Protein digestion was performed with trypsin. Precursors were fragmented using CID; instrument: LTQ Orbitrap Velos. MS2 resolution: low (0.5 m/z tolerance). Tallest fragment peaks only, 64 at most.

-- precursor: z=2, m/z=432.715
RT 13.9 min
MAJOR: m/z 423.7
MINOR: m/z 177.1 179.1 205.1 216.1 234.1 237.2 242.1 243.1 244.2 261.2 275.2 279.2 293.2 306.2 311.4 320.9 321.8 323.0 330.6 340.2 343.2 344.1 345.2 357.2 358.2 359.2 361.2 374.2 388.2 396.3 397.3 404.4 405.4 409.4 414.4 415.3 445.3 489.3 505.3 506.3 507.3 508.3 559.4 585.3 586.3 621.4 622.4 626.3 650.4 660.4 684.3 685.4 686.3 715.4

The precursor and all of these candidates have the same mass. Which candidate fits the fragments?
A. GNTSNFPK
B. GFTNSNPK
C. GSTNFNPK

(B)
Matched b and y fragment ions: 4 for A, 11 for B and 7 for C.

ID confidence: confident, 99%
What each peak is: 358.2 -> y3, 559.4 -> y5, 660.4 -> y6, 205.1 -> b2, 507.3 -> b5, 621.4 -> b6, 177.1 -> a2, 423.7 -> precursor-18(2+), 359.2 -> y3 isotope, 508.3 -> b5 isotope